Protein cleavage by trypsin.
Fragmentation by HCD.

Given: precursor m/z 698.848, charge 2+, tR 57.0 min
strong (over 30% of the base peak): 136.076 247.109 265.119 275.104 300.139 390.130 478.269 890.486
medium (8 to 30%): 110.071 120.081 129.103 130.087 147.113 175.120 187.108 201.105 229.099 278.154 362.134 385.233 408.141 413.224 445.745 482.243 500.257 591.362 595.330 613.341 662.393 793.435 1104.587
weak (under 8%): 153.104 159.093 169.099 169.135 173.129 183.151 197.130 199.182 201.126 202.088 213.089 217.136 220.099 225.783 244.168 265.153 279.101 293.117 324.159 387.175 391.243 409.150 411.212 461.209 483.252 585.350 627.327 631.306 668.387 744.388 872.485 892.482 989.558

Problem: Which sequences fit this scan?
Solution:
- EYDVPMAISLMK (firm)

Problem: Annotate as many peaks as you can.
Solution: 147.113: y1, 278.154: y2, 391.243: y3, 478.269: y4, 591.362: y5, 662.393: y6, 793.435: y7, 890.486: y8, 445.745: y8²⁺, 989.558: y9, 1104.587: y10, 293.117: b2, 408.141: b3, 129.103: y1-H2O, 130.087: y1-NH3, 872.485: y8-H2O, 275.104: b2-H2O, 390.130: b3-H2O, 265.119: a2, 169.135: internal-VP-CO, 173.129: internal-IS-CO, 197.130: internal-VP, 201.105: internal-PM-CO, 201.126: internal-IS, 229.099: internal-PM, 300.139: internal-PMA, 413.224: internal-PMAI, 500.257: internal-PMAIS, 613.341: internal-PMAISL, 136.076: immonium Y